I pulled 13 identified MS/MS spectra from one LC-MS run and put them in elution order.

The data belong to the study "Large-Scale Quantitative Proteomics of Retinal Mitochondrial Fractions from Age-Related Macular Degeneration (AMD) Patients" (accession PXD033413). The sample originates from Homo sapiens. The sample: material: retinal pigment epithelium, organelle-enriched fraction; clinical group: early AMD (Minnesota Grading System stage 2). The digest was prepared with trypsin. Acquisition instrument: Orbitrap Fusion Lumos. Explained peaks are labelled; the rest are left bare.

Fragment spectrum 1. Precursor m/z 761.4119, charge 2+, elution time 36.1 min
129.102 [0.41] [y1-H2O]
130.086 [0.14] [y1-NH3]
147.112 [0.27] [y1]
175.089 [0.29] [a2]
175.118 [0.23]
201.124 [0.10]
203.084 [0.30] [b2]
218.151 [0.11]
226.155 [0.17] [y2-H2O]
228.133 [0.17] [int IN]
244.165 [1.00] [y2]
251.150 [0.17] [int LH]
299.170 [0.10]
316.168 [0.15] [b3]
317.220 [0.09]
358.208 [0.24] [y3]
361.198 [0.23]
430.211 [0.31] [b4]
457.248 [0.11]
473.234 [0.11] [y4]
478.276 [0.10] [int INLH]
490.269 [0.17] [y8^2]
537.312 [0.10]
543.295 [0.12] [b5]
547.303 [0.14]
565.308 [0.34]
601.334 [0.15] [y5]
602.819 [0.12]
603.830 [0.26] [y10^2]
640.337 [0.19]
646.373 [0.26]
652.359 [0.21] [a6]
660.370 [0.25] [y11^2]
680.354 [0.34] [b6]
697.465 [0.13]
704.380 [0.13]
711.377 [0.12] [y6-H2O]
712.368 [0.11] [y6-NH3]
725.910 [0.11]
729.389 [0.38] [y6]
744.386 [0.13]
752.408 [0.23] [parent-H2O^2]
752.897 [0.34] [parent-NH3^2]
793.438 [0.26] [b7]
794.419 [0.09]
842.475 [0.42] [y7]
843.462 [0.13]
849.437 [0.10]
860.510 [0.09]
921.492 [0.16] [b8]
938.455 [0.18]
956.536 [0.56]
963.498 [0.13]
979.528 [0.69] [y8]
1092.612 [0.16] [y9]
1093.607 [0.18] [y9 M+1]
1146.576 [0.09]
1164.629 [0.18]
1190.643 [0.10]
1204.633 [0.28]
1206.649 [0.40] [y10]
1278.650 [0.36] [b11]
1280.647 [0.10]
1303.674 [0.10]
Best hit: AMINLHIQKDNPK
How sure: 99%
Calculated monoisotopic mass: 1520.8133 Da | Protein's organism: Homo sapiens | Observed mass: 1520.809 Da | Order not shown by the fragments: A1-M2

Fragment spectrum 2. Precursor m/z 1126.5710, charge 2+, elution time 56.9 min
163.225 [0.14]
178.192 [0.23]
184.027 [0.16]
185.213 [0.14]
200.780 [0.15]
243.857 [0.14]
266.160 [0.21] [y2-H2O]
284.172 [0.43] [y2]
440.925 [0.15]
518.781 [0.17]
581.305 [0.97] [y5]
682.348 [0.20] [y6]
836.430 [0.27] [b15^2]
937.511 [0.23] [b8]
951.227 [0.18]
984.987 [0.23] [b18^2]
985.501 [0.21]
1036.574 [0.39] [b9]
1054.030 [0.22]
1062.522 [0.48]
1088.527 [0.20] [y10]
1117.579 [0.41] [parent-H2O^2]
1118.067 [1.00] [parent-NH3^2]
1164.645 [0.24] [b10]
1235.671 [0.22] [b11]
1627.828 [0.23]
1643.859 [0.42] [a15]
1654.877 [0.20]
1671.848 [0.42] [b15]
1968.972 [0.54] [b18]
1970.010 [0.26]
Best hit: RFPSAQHLVQAGFMTPAEHK
How sure: 90%
Calculated monoisotopic mass: 2251.1320 Da | Protein's organism: Homo sapiens | Observed mass: 2251.127 Da | Order not shown by the fragments: R1-L8, G12-M14, P16-E18, H19-K20

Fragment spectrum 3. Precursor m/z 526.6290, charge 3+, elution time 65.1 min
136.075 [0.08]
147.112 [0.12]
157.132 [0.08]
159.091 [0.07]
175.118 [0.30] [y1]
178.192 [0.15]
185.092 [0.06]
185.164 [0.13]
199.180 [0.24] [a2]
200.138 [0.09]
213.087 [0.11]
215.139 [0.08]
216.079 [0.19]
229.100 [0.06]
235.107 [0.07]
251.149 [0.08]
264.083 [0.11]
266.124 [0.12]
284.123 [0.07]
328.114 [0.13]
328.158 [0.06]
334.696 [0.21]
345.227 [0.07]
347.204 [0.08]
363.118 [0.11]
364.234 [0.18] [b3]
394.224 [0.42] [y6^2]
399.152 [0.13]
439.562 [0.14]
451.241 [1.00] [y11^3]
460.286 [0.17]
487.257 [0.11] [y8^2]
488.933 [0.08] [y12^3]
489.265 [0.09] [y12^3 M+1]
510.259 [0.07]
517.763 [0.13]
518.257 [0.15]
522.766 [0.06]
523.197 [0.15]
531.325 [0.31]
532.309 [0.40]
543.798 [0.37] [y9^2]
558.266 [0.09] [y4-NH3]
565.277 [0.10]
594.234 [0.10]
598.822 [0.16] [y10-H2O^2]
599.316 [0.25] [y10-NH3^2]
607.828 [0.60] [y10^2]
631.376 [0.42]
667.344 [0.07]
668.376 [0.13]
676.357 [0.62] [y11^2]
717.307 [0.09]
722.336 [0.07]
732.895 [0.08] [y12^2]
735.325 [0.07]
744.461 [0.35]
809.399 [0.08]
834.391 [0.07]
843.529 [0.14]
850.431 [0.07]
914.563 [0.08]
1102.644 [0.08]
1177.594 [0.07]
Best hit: LLHQLADLVERDR
How sure: 99%
Calculated monoisotopic mass: 1576.8685 Da | Protein's organism: Homo sapiens | Observed mass: 1576.865 Da | Order not shown by the fragments: A6-D7, L8-D12
Likely interfering peptide: C[Carbamidomethyl]MALSTAVLVGEAKK, 3+, precursor 526.62. Ions: y1 147.112, b3 363.118, y5 532.309, y6 631.376, y7 744.461, y8 843.529, y9 914.563, y11 1102.644

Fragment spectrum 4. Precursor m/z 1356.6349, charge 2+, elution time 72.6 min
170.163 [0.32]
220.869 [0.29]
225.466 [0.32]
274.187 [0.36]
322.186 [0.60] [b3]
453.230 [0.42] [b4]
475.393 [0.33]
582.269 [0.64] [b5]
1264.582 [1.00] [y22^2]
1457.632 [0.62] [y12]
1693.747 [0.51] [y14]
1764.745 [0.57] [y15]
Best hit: LAHMEPVVAAHVGDNYLC[Carbamidomethyl]DYQGPR
How sure: 90%
Calculated monoisotopic mass: 2711.2584 Da | Protein's organism: Homo sapiens | Observed mass: 2711.255 Da | Order not shown by the fragments: L1-A2, P6-A9, H11-V12, G13-R24

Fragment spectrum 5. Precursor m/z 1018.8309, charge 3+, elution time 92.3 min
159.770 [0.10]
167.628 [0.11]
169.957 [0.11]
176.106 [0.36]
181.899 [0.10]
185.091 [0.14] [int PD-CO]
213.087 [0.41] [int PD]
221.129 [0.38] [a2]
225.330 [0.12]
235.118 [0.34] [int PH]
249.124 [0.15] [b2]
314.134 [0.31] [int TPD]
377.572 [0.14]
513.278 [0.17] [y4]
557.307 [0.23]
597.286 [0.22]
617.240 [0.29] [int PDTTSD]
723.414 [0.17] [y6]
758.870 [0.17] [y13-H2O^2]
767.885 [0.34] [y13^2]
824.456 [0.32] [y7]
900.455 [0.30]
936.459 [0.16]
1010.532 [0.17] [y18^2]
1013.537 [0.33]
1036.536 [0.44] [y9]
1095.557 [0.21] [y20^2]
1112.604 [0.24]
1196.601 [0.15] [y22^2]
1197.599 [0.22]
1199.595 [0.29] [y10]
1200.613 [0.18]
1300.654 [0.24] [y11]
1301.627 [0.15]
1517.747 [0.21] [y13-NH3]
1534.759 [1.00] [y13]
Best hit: FTPDTTSDVAAGMLIPHTYPDTPIHTQK
How sure: 90%
Calculated monoisotopic mass: 3053.4804 Da | Protein's organism: Homo sapiens | Observed mass: 3053.471 Da | Order not shown by the fragments: F1-T2, P3-T6, S7-D8, V9-A10, A11-I15, P16-H17, P20-D21, P23-I24, H25-K28
Likely interfering peptide: VVIEDEQLVLGASQEPVGR, 2+, precursor 1019.54. Ions: y5 557.307, y9 900.455, y10 1013.537, y11 1112.604

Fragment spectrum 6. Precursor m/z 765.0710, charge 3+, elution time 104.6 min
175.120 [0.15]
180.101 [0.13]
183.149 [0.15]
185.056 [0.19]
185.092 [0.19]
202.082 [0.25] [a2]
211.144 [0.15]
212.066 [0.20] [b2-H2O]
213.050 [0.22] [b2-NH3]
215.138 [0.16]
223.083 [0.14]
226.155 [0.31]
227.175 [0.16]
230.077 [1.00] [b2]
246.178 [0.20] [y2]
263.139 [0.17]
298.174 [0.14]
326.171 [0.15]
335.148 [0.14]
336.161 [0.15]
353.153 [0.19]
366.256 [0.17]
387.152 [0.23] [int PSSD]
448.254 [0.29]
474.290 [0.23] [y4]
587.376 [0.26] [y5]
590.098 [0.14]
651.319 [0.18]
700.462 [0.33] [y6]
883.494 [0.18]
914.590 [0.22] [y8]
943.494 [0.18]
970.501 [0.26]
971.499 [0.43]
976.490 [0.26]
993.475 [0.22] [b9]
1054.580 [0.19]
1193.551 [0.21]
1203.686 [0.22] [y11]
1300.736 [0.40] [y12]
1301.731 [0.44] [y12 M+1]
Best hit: DNLGIQHSQPSSDTLLLEVVK
How sure: 90%
Calculated monoisotopic mass: 2292.1961 Da | Protein's organism: Homo sapiens | Observed mass: 2292.191 Da | Order not shown by the fragments: D1-N2, L3-Q9, S11-D13, T14-L15, E18-V19, V20-K21

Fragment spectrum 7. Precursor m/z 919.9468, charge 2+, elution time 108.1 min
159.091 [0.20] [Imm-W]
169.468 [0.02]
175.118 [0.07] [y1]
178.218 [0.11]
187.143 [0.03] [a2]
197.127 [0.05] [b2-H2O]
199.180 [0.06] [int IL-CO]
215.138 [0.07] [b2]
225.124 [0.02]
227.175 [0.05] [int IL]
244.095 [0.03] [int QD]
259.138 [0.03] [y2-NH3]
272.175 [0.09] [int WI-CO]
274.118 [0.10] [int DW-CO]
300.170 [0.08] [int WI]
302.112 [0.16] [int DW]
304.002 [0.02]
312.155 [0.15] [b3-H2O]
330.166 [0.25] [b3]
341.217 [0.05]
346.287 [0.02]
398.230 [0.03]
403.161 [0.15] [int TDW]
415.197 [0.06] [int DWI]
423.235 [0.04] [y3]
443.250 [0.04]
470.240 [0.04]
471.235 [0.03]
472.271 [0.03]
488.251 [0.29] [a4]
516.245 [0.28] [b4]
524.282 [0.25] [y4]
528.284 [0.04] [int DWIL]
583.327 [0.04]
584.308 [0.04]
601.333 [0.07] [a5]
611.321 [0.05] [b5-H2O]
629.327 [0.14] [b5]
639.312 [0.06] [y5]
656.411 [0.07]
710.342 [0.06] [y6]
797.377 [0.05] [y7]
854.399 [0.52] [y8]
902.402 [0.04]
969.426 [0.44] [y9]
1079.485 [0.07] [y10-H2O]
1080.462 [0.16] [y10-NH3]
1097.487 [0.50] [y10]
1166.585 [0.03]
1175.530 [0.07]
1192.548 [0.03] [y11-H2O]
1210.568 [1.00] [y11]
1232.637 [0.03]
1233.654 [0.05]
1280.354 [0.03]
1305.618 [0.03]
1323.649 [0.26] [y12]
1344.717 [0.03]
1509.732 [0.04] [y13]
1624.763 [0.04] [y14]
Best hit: LTDWILQDGSADTFTR
How sure: 99%
Calculated monoisotopic mass: 1837.8846 Da | Protein's organism: Homo sapiens | Observed mass: 1837.879 Da | Order not shown by the fragments: L1-T2, F14-T15

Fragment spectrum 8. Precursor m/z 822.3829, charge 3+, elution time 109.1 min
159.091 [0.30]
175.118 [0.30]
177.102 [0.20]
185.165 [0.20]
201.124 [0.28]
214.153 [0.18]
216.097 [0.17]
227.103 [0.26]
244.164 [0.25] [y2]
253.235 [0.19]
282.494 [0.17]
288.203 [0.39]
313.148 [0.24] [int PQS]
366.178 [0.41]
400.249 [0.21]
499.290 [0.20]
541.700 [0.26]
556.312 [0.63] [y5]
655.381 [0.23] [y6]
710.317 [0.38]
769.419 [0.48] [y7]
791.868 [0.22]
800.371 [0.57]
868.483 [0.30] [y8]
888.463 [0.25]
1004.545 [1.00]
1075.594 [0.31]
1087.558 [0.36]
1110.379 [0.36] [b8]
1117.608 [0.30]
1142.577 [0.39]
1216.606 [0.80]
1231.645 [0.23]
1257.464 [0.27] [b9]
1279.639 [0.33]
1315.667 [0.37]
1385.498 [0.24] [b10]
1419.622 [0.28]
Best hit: SEC[Carbamidomethyl]C[Carbamidomethyl]YHC[Carbamidomethyl]LFQVLVNVPQSPK
How sure: 90%
Calculated monoisotopic mass: 2464.1338 Da | Protein's organism: Homo sapiens | Observed mass: 2464.127 Da | Order not shown by the fragments: S1-L8, V11-L12, P16-S18, P19-K20

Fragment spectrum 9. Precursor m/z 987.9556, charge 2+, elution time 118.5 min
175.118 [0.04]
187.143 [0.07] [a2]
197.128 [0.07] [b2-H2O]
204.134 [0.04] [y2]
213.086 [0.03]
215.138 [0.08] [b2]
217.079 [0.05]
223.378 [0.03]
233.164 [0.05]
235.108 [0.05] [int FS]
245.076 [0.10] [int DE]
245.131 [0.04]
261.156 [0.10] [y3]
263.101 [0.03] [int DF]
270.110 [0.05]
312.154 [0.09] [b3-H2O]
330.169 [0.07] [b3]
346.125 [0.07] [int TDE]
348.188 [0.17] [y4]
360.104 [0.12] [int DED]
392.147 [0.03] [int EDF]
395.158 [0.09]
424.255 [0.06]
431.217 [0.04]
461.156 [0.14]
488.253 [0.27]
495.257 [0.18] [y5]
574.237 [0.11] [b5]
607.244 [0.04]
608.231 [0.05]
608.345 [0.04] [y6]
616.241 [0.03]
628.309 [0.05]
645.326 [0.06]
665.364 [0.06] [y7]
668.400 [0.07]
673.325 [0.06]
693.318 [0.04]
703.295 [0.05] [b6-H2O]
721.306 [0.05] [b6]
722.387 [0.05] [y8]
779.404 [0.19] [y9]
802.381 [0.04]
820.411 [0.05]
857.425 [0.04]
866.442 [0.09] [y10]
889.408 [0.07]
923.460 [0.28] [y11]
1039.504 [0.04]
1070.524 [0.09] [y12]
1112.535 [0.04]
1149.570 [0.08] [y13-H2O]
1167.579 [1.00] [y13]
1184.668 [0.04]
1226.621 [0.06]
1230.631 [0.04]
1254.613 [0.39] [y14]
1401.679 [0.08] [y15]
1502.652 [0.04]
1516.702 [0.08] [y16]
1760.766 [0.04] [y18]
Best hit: LTDEDFSPFGSGGGLFSGGK
How sure: 99%
Calculated monoisotopic mass: 1973.9007 Da | Observed mass: 1973.897 Da | Order not shown by the fragments: L1-T2, G19-K20

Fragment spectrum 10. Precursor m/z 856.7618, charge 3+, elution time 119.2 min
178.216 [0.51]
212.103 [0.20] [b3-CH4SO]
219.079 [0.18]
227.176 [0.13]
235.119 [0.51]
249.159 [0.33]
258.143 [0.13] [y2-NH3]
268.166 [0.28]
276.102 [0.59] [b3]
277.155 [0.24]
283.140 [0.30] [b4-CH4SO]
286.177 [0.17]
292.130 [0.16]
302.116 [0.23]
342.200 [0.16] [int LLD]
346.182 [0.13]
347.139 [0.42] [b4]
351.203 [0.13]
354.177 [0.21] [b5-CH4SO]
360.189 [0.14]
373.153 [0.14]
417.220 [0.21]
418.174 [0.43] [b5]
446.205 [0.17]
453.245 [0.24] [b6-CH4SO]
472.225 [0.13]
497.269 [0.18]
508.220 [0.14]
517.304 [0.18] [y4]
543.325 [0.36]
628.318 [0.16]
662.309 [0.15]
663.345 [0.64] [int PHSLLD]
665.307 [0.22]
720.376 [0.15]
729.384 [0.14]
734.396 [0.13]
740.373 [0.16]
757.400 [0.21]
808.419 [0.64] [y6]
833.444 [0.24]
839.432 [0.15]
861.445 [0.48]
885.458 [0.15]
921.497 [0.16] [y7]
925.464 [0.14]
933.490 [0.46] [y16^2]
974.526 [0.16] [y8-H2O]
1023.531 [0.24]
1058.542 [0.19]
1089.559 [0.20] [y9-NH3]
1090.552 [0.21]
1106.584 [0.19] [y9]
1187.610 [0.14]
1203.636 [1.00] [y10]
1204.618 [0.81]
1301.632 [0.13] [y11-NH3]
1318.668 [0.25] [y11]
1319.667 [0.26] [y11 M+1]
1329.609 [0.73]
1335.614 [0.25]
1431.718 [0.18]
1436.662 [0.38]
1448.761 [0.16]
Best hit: AGM[Oxidation]AAVADPHSLLDPNAIYQELQK
How sure: 90%
Calculated monoisotopic mass: 2567.2690 Da | Protein's organism: Homo sapiens | Observed mass: 2567.264 Da | Order not shown by the fragments: A1-M3, V6-D8, P9-L13, N16-A17, Y19-Q20, E21-K24
Likely interfering peptide: YLTMDDLTTALEGNR, 2+, precursor 856.91. Ions: b2 277.155, y3 346.182, y8 861.445, y12 1335.614, y13 1436.662

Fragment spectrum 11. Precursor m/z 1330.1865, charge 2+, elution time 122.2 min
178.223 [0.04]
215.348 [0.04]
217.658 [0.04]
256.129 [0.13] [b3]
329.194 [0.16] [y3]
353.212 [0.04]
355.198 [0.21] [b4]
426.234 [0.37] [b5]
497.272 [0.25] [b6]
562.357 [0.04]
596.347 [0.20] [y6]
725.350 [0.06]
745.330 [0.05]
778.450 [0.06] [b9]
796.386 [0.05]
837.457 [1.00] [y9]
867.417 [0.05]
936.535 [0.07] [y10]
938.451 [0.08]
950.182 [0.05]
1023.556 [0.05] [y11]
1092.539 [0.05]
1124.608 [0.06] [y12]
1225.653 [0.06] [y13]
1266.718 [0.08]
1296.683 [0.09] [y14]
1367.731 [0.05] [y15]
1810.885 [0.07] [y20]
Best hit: [Acetyl]-AAAVAAPLAAGGEEAAATTSVPGSPGLPGR
How sure: 99%
Calculated monoisotopic mass: 2658.3613 Da | Protein's organism: Homo sapiens | Observed mass: 2658.358 Da | Order not shown by the fragments: A1-A3, P7-A9, G11-A15, P22-S24, P25-L27, P28-R30

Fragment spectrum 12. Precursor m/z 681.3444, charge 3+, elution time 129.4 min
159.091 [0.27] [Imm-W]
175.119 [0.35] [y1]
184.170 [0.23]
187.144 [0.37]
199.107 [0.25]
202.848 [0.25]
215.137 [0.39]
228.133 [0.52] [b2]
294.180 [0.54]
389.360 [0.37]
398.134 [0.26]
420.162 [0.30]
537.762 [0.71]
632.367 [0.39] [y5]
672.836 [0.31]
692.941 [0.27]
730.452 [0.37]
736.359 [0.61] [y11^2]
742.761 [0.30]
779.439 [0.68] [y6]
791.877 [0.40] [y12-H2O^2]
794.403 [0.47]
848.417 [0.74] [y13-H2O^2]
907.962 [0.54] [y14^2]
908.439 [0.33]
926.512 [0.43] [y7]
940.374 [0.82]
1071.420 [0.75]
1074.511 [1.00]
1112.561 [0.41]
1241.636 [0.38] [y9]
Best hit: LNTLETEEWFFKDITR
How sure: 90%
Calculated monoisotopic mass: 2041.0157 Da | Protein's organism: Homo sapiens | Observed mass: 2041.011 Da | Order not shown by the fragments: L1-N2, T3-E5, T6-E7, E8-W9, K12-T15

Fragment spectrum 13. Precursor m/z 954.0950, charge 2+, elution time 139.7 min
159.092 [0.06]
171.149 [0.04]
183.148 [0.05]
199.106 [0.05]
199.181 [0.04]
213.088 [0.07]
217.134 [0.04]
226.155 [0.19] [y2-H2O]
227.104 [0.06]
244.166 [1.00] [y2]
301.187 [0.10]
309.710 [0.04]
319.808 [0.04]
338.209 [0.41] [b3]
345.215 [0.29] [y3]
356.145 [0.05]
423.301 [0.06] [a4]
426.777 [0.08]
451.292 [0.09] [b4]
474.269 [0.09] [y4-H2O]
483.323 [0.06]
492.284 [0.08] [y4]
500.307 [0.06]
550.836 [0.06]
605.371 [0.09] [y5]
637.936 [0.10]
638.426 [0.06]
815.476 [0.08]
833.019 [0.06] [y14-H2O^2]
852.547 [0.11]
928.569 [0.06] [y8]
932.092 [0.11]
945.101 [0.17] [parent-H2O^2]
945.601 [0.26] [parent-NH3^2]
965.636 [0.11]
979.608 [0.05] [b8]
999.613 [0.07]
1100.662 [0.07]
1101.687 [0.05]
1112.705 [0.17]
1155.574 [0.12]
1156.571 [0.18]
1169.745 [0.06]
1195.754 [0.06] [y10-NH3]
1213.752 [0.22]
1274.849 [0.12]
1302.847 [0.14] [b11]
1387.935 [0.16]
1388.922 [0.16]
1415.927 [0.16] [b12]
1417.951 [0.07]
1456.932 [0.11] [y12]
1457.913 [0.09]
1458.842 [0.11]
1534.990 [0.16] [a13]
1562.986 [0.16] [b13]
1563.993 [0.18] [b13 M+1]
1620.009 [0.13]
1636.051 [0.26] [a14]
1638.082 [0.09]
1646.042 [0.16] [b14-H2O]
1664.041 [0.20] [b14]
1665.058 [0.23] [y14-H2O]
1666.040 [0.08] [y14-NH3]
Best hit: [Gln->pyro-Glu]-QILLPFRKPLIIFTPK
How sure: 90%
Calculated monoisotopic mass: 1906.1808 Da | Observed mass: 1906.175 Da | Order not shown by the fragments: Q1-L3, P5-K8, P9-I11, P15-K16